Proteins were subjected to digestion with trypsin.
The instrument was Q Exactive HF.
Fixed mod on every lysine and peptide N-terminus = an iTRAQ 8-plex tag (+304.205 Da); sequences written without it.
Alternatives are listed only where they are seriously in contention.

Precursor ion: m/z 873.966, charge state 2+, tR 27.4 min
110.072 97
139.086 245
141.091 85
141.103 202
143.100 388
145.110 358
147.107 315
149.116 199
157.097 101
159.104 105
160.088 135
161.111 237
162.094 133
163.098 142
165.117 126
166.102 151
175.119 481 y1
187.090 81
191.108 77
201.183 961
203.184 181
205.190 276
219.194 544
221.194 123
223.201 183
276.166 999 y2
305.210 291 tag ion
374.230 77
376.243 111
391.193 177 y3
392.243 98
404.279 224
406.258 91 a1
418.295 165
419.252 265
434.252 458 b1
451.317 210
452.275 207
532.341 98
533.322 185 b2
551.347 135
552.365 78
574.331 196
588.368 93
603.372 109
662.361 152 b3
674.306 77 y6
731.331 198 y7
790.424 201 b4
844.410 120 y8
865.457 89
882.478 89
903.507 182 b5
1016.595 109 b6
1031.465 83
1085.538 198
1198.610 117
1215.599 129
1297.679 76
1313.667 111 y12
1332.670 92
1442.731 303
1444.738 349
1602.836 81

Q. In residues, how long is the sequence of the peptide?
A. Residue count: 13.

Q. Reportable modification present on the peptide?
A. Modifications to report: none.

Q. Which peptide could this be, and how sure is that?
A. EVEQLLGPADDTR
Est. probability: 99%

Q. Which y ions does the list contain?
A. y1, y2, y3, y6, y7, y8 and y12.

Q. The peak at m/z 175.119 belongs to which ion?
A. The peak at m/z 175.119 is the ion y1, which here means the last residue (R), charge 1+.

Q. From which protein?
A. U5 small nuclear ribonucleoprotein 200 kDa helicase (A0A3Q1FMF9), residues 156 to 168.

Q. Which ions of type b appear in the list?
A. b1, b2, b3, b4, b5 and b6.